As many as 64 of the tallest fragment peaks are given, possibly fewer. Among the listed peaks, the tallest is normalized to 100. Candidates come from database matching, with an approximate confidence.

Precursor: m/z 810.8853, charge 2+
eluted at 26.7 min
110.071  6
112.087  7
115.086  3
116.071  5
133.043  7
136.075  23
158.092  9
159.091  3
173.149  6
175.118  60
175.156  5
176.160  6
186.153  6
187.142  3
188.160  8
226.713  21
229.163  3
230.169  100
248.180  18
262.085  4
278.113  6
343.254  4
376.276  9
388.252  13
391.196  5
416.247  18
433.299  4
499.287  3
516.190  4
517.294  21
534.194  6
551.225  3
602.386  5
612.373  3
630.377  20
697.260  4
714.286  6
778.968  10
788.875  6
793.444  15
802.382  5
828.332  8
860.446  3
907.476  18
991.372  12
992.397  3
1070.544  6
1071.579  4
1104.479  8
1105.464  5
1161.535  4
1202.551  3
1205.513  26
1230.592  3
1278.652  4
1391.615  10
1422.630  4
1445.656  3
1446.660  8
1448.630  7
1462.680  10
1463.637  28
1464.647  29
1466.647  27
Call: [TMT6plex]-WTIYNYC[Carbamidomethyl]TDR (prob. 0.99)
Elemental formula: C70[13C]4H106N17[15N]O21S
Intensity explained: 61%
Observed mass: 1619.756 Da
Residues whose order the peaks leave open: T8-D9
Fragment matches: 175.118 y1; 391.196 y3; 551.225 y4; 714.286 y5; 828.332 y6; 991.372 y7; 1104.479 y8; 1205.513 y9; 416.247 b1; 517.294 b2; 630.377 b3; 793.444 b4; 907.476 b5; 1070.544 b6; 1230.592 b7; 1446.660 b9; 158.092 y1-NH3; 534.194 y4-NH3; 697.260 y5-NH3; 499.287 b2-H2O; 612.373 b3-H2O; 388.252 a1; 602.386 a3; 802.382 p-NH3++; 262.085 int C[Carbamidomethyl]T; 278.113 int YN; 112.087 immonium R-NH3; 133.043 immonium C(cam); 136.075 immonium Y; 159.091 immonium W; 230.169 intact tag

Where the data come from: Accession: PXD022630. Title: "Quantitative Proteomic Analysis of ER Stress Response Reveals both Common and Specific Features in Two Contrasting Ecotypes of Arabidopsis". Sampled organism(s): Arabidopsis thaliana. Conditions of this sample: material: whole seedlings. Proteolysis was carried out with trypsin. Instrument and fragmentation method: Q Exactive, HCD.